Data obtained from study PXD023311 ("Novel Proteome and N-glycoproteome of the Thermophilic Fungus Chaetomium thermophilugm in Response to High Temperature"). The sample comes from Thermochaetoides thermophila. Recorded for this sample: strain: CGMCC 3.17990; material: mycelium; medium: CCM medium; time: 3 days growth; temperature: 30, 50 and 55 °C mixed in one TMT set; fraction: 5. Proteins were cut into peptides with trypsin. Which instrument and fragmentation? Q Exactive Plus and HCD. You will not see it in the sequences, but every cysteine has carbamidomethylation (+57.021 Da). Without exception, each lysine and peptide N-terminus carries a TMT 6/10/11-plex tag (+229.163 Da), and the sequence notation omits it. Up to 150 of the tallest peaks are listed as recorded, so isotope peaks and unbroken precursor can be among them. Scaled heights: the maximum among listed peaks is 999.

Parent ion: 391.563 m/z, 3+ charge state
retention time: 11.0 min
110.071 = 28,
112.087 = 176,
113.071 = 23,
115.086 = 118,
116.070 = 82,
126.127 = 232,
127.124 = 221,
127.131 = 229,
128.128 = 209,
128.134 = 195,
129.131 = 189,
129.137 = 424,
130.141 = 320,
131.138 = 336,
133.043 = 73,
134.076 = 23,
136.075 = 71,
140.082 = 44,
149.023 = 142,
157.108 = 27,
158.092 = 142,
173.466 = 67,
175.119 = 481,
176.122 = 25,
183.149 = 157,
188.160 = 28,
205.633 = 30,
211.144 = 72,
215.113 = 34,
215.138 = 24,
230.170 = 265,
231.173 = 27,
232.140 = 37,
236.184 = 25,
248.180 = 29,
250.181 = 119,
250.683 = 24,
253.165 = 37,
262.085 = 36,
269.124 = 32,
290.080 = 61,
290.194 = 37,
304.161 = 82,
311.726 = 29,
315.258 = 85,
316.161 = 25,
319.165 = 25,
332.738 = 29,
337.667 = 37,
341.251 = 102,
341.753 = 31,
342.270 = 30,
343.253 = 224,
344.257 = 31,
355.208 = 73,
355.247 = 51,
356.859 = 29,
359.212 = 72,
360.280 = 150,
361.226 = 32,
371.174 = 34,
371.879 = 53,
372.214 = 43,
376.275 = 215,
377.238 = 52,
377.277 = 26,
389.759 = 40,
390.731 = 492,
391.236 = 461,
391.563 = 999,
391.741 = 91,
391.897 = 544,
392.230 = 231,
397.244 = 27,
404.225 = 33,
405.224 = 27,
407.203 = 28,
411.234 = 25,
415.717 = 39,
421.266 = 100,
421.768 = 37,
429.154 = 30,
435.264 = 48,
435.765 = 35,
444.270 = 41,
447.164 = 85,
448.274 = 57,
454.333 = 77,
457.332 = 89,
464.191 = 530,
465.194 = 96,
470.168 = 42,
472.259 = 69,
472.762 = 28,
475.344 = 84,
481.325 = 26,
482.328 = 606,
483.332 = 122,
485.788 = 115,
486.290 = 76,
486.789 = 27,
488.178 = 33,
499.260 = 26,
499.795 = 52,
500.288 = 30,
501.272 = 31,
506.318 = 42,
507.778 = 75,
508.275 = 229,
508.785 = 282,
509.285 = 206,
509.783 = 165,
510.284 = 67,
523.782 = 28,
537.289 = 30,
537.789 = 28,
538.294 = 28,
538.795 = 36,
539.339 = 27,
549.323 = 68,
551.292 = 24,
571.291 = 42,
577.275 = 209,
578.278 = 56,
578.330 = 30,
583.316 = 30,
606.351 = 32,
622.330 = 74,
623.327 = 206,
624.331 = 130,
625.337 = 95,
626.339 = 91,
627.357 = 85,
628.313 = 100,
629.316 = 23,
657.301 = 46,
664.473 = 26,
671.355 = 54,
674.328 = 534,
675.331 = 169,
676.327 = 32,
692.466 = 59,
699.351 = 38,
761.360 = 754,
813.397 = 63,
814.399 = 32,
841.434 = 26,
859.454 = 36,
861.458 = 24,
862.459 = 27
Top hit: LRPICER (prob. 99%)
Chemical formula: C47[13C]4H90N15[15N]O13S; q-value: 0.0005; Source protein: B30.2/SPRY domain-containing protein (CTHT_0038150, G0S8A7); Protein positions: 482-488; Protein's organism: Chaetomium thermophilum; Neutral mass: 1171.667 Da; Residues the ladder does not order: none
Marked peaks: imm R-NH3 = 112.09, tag reporter = 126.13, tag reporter = 127.12, tag reporter = 127.13, tag reporter = 128.13, tag reporter = 128.13, tag reporter = 129.13, tag reporter = 129.14, tag reporter = 130.14, tag reporter = 131.14, imm C(cam) = 133.04, y1-H2O = 157.11, y1-NH3 = 158.09, y1 = 175.12, y1 isotope = 176.12, intact tag = 230.17, intact tag isotope = 231.17, b2^2 = 250.18, b2^2 isotope = 250.68, b3-NH3^2 = 290.19, y2 = 304.16, a1 = 315.26, y5^2 = 337.67, b1 = 343.25, b1 isotope = 344.26, b4^2 = 355.25, int. PIC = 371.17, p^3 = 391.56, p^3 isotope = 391.90, p^3 2nd isotope = 392.23, y6-NH3^2 = 407.20, y6^2 = 415.72, b5^2 = 435.26, b5^2 isotope = 435.77, y3-NH3 = 447.16, y3 = 464.19, y3 isotope = 465.19, b2-NH3 = 482.33, b2-NH3 isotope = 483.33, y4 = 577.28, y4 isotope = 578.28, y5-NH3 = 657.30, y5 = 674.33, y5 isotope = 675.33, b4-NH3 = 692.47, y6-NH3 = 813.40, y6-NH3 isotope = 814.40